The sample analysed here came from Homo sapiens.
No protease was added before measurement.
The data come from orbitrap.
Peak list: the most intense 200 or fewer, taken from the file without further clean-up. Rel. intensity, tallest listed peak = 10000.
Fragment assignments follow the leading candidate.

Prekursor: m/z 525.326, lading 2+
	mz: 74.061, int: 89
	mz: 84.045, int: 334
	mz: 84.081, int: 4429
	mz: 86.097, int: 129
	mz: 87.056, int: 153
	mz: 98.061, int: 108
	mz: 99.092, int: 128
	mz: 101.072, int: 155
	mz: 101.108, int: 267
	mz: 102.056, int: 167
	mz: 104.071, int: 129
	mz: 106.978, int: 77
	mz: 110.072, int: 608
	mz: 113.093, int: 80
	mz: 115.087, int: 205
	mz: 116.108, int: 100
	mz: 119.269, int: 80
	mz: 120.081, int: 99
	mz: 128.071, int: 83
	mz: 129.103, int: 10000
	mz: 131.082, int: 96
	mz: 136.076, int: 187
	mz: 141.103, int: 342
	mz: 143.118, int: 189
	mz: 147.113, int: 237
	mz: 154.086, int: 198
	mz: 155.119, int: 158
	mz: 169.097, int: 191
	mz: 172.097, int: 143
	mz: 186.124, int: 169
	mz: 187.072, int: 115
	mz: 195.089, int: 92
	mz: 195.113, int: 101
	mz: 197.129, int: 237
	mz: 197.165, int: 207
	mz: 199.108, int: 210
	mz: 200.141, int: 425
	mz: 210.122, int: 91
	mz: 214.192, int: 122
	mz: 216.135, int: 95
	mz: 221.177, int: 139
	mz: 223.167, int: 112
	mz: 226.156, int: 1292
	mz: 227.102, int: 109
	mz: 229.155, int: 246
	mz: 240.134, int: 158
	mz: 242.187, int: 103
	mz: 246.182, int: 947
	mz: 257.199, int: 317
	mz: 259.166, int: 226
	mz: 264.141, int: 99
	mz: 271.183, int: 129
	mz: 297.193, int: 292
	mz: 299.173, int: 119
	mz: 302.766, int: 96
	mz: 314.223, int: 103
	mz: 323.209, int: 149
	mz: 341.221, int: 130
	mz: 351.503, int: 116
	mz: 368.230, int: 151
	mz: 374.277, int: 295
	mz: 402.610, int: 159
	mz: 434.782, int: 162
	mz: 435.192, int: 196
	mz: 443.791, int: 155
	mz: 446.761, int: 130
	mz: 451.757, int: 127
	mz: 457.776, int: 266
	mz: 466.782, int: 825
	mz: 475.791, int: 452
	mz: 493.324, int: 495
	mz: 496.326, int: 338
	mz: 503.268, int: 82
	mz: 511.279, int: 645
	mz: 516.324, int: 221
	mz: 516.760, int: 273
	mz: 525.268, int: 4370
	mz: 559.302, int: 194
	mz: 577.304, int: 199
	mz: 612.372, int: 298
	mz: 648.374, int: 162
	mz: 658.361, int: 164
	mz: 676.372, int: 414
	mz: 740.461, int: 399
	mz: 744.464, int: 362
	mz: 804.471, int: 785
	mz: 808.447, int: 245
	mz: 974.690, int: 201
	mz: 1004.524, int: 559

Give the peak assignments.
74.061 [immonium T], 84.081 [immonium K-17], 86.097 [immonium L/I], 101.108 [a1], 214.192 [a2], 229.155 [y2-17], 242.187 [b2], 246.182 [y2], 374.277 [y3], 457.776 [b8-18^2], 466.782 [b8^2], 493.324 [precursor-64^2], 516.324 [precursor-18^2], 577.304 [b5], 612.372 [b6-64], 648.374 [a6], 658.361 [b6-18], 676.372 [b6], 744.464 [y7-64], 804.471 [b7]

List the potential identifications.
KIM(ox)STVKKV (prob. 99%)

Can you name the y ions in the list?
y2 and y3.